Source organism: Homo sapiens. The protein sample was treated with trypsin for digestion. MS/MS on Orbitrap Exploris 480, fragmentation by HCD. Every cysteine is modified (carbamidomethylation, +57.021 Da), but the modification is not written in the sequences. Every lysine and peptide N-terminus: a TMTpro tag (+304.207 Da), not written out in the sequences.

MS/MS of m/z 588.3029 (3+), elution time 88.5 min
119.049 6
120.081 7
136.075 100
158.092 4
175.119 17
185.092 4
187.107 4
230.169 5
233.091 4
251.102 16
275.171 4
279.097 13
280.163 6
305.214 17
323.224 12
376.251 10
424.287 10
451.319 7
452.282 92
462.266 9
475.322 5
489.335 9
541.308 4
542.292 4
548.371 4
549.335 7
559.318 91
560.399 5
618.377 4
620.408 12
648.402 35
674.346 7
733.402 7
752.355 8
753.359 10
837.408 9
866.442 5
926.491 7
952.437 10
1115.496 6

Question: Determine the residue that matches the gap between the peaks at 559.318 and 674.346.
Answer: The distance between the peaks is 115.028, which fits the residue mass of aspartate (D), 115.027.

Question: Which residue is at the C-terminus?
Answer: R, arginine.

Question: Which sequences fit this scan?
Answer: FPVYDYDPSSLR
Confidence: very strong

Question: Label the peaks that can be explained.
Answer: [(120.081, "Imm-F"), (136.075, "Imm-Y"), (158.092, "y1-NH3"), (175.119, "y1"), (185.092, "int. PS"), (251.102, "int. YD-CO"), (279.097, "int. YD"), (280.163, "y5^2"), (305.214, "whole tag"), (424.287, "a1"), (452.282, "b1"), (462.266, "y4"), (541.308, "y5-H2O"), (542.292, "y5-NH3"), (549.335, "b2"), (559.318, "y5"), (620.408, "a3"), (648.402, "b3"), (674.346, "y6"), (837.408, "y7"), (926.491, "b5"), (952.437, "y8"), (1115.496, "y9")]

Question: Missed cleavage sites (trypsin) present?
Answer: None were missed.

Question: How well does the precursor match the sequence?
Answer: Expected m/z 588.3039; deviation -1.7 ppm.